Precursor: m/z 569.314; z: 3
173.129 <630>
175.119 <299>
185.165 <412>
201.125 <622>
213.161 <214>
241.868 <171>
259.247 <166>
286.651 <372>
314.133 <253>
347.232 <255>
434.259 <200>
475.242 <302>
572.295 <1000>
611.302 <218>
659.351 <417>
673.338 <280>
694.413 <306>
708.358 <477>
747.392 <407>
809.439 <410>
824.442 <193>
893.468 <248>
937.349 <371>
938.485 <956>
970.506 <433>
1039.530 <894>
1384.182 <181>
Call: VIPPESLPSLTPYHR, fairly confident
Modifications: none | Elemental formula: C79H124N20O22 | Monoisotopic mass: 1704.9199 Da | Bond coverage: 6 of 14 | Precursor neutral mass: 1704.920 Da | Stretches of unproven order: V1-I2, P3-L7, P8-L10, Y13-H14
Peak labels: {"175.119": "y1", "185.165": "a2", "213.161": "b2", "286.651": "y4 2+", "314.133": "internal PES", "475.242": "y3", "572.295": "y4", "611.302": "internal PESLPS", "673.338": "y5", "747.392": "y13 2+", "970.506": "y8"}
Looks chimeric with: VTEDLFSSLK, 2+, precursor 569.80. Ions: b2 201.125, y3 347.232, y4 434.259, y6 694.413, y7 809.439, y8 938.485, y9 1039.530

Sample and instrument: Material from Mus musculus was analysed. Proteins were proteolysed with trypsin. The spectra come from Orbitrap Exploris 480, and fragmentation was by HCD.